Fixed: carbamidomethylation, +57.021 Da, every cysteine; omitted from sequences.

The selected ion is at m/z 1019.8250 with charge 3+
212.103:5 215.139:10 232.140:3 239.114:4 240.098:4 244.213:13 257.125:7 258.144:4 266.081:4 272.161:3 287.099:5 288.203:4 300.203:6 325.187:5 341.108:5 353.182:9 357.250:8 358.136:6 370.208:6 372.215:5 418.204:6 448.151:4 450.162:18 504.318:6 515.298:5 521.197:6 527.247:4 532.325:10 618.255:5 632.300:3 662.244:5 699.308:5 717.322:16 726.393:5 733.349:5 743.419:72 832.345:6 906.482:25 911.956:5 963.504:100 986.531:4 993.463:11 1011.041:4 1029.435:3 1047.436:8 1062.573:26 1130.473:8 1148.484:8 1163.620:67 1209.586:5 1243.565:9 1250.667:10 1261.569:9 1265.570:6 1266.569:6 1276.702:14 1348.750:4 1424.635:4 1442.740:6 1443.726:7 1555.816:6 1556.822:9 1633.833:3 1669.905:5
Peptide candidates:
1. GITGCEVDSQTIYGNDAITVGYPNPFLR: very strong, 99%
Cleavages seen: 16 of 27
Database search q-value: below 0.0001
From protein: Glycosyltransferase, putative (EHI_085980, C4M353)
Position in protein: 496-523
Taxon: Entamoeba histolytica
Explained peaks:
963.504,y8
743.419,y6
1163.620,y10
1062.573,y9
906.482,y7
450.162,YGND internal
717.322,b7
1276.702,y11
532.325,y4
215.139,IT internal
1261.569,b12
1243.565,b12-H2O
1130.473,b11-H2O
1148.484,b11
1047.436,b10
832.345,b8
358.136,GNDA internal
287.099,GND internal
372.215,y6^2
618.255,b6
699.308,b7-H2O
212.103,PN internal
726.393,y6-NH3
515.298,y4-NH3
258.144,TVG internal
1424.635,b13
288.203,y2
448.151,TGCE internal
1633.833,y15
1029.435,b10-H2O
272.161,b3

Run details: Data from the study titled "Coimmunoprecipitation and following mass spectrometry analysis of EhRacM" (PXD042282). Origin (species): Entamoeba histolytica HM-1:IMSS. Experimental condition: strain: HM-1:IMSS; material: trophozoites; genotype: empty vector (pEhEx-HA mock); treatment: DSP crosslinking; medium: BIS medium; extract: anti-HA co-immunoprecipitation eluate. Proteins were proteolysed with trypsin. MS used: Orbitrap Fusion Lumos.